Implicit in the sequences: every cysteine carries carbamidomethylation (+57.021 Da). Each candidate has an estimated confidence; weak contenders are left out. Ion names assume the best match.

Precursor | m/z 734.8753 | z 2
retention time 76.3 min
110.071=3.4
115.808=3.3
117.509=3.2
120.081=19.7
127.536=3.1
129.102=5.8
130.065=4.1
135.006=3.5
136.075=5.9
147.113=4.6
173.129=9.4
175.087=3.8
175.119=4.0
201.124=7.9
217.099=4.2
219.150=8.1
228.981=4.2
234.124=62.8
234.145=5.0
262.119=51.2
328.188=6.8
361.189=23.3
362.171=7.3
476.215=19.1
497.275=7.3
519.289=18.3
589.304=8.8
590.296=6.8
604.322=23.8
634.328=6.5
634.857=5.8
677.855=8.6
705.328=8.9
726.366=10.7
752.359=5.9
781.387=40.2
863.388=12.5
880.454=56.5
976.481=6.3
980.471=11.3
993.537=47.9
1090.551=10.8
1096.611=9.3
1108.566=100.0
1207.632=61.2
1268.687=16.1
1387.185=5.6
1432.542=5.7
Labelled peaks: {"imm F": 120.081, "y1-H2O": 129.102, "y1": 147.113, "a2": 234.124, "y2": 234.145, "b2": 262.119, "internal VDI": 328.188, "b3": 361.189, "internal FVD": 362.171, "b4": 476.215, "y8^2": 497.275, "y4": 519.289, "b5": 589.304, "y10^2": 604.322, "y11^2": 677.855, "prec-NH3^2": 726.366, "y6": 781.387, "y7": 880.454, "y8": 993.537, "y9-H2O": 1090.551, "y9": 1108.566, "y10": 1207.632}
Assignment: NFVDIVFDRESK - very high, 99%
Modifications: none
Monoisotopic mass: 1467.7358 Da
Precursor error: +0.2 ppm
Bonds covered: 9 of 11
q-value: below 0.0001
Protein: Myosin-A (O00934)
Protein positions: 498-509
Taxon: Toxoplasma gondii
Measured neutral mass: 1467.736 Da
Order not shown by the fragments: F7-D8, R9-E10

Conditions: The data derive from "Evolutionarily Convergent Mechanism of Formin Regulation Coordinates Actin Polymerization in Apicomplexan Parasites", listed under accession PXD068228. Biological source: Toxoplasma gondii ME49. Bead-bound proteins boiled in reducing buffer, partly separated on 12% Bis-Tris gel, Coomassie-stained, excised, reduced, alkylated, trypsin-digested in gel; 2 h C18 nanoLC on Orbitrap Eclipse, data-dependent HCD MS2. Sample details: strain: ME49; extract: in-gel tryptic digest. Proteins were proteolysed with trypsin. Instrument for these spectra: Orbitrap Eclipse.